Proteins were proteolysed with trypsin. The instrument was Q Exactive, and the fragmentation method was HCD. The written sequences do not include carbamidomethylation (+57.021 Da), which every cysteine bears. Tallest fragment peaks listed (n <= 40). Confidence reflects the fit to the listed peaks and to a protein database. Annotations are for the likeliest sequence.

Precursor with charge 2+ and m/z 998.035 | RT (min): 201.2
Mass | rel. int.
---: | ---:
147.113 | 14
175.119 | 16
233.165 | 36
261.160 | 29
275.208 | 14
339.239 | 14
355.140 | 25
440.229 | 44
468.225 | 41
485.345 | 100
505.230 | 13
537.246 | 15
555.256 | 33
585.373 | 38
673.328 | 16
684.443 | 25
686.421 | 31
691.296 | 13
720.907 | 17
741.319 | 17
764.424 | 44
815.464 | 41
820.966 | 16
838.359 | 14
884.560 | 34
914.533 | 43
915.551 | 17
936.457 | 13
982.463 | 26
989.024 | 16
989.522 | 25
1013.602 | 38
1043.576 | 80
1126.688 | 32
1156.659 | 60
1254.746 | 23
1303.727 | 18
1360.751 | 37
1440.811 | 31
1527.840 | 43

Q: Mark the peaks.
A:
147.113	y1
275.208	y2
339.239	int. PLK
355.140	b3
440.229	a4
468.225	b4
485.345	y4
537.246	b5-H2O
555.256	b5
684.443	y6
720.907	y13++
741.319	b7
764.424	y14++
820.966	y15++
884.560	y8
982.463	b9
989.024	parent-H2O++
989.522	parent-NH3++
1013.602	y9
1126.688	y10
1254.746	y11
1440.811	y13
1527.840	y14

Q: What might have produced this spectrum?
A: [Gln->pyro-Glu]-QGWISGEQLESLAQPLKK, probability 0.99
Looks chimeric with: FLEDEGFIEVETPVLTR, charge 2, m/z 997.51; its peaks: y1 175.119, b2 261.160, b4 505.230, y5 585.373, y6 686.421, b6 691.296, y7 815.464, b7 838.359, y8 914.533, y9 1043.576, y10 1156.659, y11 1303.727, y12 1360.751